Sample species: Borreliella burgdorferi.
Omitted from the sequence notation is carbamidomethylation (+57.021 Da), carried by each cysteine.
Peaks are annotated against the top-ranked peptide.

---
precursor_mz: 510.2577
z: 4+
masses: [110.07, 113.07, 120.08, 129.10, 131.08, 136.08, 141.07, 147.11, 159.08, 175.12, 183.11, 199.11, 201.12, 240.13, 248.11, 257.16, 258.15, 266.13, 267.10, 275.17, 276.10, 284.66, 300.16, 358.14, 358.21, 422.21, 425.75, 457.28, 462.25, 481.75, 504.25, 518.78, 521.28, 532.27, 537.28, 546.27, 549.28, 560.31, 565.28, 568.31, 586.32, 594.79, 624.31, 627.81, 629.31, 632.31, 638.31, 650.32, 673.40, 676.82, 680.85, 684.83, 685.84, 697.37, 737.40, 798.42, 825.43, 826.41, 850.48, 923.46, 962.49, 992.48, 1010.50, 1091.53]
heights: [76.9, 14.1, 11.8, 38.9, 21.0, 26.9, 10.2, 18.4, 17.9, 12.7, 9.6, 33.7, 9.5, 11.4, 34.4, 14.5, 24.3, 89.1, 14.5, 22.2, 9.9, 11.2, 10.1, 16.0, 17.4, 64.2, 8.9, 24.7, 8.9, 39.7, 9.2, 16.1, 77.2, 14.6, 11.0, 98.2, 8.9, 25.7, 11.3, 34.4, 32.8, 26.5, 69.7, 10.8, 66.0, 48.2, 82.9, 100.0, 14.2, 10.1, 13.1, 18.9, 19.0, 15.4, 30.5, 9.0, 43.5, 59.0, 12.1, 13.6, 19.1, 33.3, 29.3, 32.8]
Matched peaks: 110.07 imm(H); 129.10 y1-H2O; 136.08 imm(Y); 147.11 y1; 183.11 SI-H2O internal; 201.12 SI internal; 248.11 b3-H2O; 257.16 y2-H2O; 258.15 y2-NH3; 266.13 b3; 275.17 y2; 276.10 M(+15.99)Q internal; 358.21 y3-CH4SO; 422.21 y3; 457.28 y4-CH4SO; 462.25 b5; 481.75 b9++; 504.25 y4-NH3; 521.28 y4; 546.27 b10++; 549.28 b6; 560.31 PVSYL internal; 586.32 y5-CH4SO; 594.79 b11++; 629.31 b12-H2O++; 632.31 y5-H2O; 638.31 b12++; 650.32 y5; 685.84 b13-H2O++; 697.37 PVSYLH internal; 825.43 b8; 962.49 b9; 1091.53 b10
ID: GAHPVSYLHEPSIEVM(+15.99)QK (confident)
Formula: C90H140N24O28S; Theoretical neutral mass: 2036.9990 Da; Intensity explained: 67%; Bonds covered: 13 of 17; Measured neutral mass: 2037.002 Da; Stretches of unproven order: G1-H3, P4-V5, Y7-L8